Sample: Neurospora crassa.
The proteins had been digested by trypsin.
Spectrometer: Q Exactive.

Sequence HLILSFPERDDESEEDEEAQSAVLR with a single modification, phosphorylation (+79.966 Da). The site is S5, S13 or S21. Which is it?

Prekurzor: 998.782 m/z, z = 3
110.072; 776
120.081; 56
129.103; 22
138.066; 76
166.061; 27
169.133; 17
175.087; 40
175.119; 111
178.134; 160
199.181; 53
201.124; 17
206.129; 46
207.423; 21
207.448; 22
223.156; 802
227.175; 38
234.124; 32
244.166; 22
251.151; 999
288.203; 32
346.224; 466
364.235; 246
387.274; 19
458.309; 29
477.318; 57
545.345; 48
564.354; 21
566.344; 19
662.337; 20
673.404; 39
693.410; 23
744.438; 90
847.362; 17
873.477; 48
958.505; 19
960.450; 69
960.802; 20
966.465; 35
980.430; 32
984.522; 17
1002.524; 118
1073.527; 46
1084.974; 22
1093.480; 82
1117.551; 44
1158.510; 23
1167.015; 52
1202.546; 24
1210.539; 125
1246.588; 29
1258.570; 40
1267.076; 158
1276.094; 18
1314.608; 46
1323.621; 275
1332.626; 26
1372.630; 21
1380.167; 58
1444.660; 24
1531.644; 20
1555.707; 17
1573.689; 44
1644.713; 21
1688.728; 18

b5 at 564.354 and b11(2+) at 662.337 can be explained by S13 but not by S5. The observation of y5 at 545.345, y7 at 744.438 and y9 at 1002.524 is consistent with S13 and inconsistent with S21. Result: site S13, HLILSFPERDDES(ph)EEDEEAQSAVLR.

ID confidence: near certain, 99%
What each peak is: 110.072 is immonium H; 120.081 is immonium F; 175.119 is y1; 199.181 is int. LI-28; 201.124 is int. LS; 223.156 is a2; 227.175 is int. LI; 251.151 is b2; 288.203 is y2; 346.224 is b3-18; 364.235 is b3; 387.274 is y3; 458.309 is y4; 477.318 is b4; 545.345 is y5; 564.354 is b5; 662.337 is b11(2+); 673.404 is y6; 693.410 is b6-18; 744.438 is y7; 873.477 is y8; 980.430 is y17-98(2+); 984.522 is y9-18; 1002.524 is y9; 1093.480 is y19-98(2+); 1117.551 is y10; 1167.015 is y20-98(2+); 1210.539 is y21-98(2+); 1246.588 is y11; 1267.076 is y22-98(2+); 1323.621 is y23-98(2+); 1380.167 is y24-98(2+); 1444.660 is y13-98; 1573.689 is y14-98; 1688.728 is y15-98